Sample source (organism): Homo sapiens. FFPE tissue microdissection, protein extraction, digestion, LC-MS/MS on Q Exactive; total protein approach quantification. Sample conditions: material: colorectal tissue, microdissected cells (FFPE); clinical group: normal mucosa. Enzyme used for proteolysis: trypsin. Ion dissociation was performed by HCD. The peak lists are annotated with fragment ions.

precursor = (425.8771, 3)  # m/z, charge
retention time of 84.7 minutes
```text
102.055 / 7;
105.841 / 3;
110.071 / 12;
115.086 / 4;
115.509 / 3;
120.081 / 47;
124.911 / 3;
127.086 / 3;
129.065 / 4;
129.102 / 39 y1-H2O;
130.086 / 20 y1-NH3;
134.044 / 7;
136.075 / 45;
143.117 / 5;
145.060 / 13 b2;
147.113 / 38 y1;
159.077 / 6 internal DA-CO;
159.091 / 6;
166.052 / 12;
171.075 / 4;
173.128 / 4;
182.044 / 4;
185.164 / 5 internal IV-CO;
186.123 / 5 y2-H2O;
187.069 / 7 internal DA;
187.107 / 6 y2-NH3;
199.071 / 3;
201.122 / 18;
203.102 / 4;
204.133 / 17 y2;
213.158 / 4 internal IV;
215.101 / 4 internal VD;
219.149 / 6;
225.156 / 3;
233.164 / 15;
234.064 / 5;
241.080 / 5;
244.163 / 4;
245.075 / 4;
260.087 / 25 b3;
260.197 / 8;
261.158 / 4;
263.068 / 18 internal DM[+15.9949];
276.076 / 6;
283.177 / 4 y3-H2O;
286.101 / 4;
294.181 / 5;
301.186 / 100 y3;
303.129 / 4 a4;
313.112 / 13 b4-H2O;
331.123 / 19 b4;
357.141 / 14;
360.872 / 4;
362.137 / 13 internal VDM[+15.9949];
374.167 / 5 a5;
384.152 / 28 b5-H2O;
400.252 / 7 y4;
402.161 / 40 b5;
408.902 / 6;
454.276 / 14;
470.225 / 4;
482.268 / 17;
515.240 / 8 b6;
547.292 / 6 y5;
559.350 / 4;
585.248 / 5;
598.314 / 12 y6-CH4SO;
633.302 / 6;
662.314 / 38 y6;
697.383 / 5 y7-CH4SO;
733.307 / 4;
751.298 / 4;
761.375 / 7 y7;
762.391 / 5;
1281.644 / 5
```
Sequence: SGDAAIVDM[+15.9949]VPGK, secure
Chemical formula: C53H90N14O20S; Error: -6.4 ppm; Precursor neutral mass: 1274.609 Da